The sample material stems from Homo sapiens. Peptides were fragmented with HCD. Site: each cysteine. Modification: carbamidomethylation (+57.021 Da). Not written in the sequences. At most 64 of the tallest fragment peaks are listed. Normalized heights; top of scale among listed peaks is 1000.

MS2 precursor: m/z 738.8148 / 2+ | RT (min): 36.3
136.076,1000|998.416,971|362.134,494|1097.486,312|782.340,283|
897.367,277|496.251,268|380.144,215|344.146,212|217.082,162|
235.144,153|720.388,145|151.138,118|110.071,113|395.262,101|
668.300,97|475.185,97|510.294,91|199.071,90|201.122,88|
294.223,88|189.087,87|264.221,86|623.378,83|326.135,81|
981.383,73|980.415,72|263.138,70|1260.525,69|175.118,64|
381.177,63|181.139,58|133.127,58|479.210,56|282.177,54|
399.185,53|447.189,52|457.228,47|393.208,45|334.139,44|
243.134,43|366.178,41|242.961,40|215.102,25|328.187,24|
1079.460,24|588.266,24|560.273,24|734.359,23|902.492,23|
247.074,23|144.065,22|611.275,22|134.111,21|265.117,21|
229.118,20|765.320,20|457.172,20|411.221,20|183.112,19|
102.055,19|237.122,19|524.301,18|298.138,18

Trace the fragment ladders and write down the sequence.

Precursor m/z = 738.8148, charge = 2+, neutral mass = 1475.615 Da.

y series, C-terminal residue first, counted from water plus a proton (19.018):
y1 175.118: +156.100 = R
y ion 496.251: +321.133 = residues not identified by this step
y ion 611.275: +115.024 = D
y ion 668.300: +57.025 = G
y ion 782.340: +114.040 = N
y ion 897.367: +115.027 = D
y ion 998.416: +101.049 = T
y ion 1097.486: +99.070 = V
Between the last y ion and the whole peptide (MH+): 379.14 = residues not identified by this step

Reading from the N-terminal end, the b series starts at a proton (1.007):
b2 217.082: +216.075 = a gap that may be D + T, or E + S (this step gives no order)
b3 380.144: +163.062 = Y
b4 479.210: +99.066 = V
b ion 981.383: +502.173 = residues not identified by this step

Combined: [gap 216.075]YVTDNGD[gap 321.133]R. These steps give only the mass of each gap.

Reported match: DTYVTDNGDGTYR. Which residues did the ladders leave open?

Gap 216.075 -> DT (216.075)
Gap 321.133 -> GTY (321.132)
Calculated mass 1475.616 Da; observed 1475.615 Da.

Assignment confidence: almost certain
Fragment ions: 136.076 -> immonium Y, 998.416 -> y_9+, 362.134 -> b_3-H2O+, 1097.486 -> y_10+, 782.340 -> y_7+, 897.367 -> y_8+, 496.251 -> y_4+, 380.144 -> b_3+, 217.082 -> b_2+, 235.144 -> int YV-CO, 668.300 -> y_6+, 199.071 -> b_2-H2O+, 201.122 -> int VT, 189.087 -> a_2+, 326.135 -> y_6-NH3++, 981.383 -> b_9+, 980.415 -> y_9-H2O+, 263.138 -> int YV, 175.118 -> y_1+, 479.210 -> b_4+, 1079.460 -> y_10-H2O+, 611.275 -> y_5+, 265.117 -> int TY, 765.320 -> y_7-NH3+, 183.112 -> int VT-H2O, 237.122 -> int TY-CO